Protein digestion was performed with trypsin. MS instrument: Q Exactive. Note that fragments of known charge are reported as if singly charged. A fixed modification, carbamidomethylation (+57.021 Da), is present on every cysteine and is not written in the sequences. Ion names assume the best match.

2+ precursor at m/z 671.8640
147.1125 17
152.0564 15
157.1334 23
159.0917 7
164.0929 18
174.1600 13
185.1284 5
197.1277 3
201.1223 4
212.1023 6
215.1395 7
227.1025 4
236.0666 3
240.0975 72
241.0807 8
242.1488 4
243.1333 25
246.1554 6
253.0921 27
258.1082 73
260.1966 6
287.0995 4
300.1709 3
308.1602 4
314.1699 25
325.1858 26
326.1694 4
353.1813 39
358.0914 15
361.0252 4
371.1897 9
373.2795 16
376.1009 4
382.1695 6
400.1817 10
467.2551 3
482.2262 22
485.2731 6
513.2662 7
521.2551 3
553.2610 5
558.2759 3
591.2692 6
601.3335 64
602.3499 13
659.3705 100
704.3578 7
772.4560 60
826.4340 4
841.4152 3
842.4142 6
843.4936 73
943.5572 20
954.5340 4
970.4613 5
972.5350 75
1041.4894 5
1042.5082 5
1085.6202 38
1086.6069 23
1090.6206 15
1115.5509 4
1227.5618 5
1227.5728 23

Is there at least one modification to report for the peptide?
Negative.

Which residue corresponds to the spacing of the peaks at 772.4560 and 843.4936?
gap=71.0376; residue=alanine (A); residue mass=71.0371

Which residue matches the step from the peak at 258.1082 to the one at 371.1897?
For a gap of 113.0815, the match is leucine or isoleucine (L/I), with residue mass 113.0841.

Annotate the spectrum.
y1 (147.1125) | y2 (260.1966) | y3 (373.2795) | y6 (602.3499) | y7 (659.3705) | y8 (772.4560) | y9 (843.4936) | y10 (972.5350) | y11 (1085.6202) | b2 (258.1082) | b3 (371.1897) | b2-H2O (240.0975) | b2-NH3 (241.0807) | b3-H2O (353.1813) | b4-H2O (482.2262) | b5-H2O (553.2610) | int AL-CO (157.1334) | int AL (185.1284) | int IE-CO (215.1395) | int QI (242.1488) | int IE (243.1333) | int GGGD (287.0995) | int IEA (314.1699)

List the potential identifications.
1. EQIEALGGGDLLK	99%

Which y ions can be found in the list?
y1, y2, y3, y6, y7, y8, y9, y10 and y11.

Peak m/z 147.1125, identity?
Peak at m/z 147.1125, assigned y1: the last residue (K), charge 1+.

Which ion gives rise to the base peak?
m/z 659.3705 = y7; the last 7 residues (GGGDLLK), charge 1+.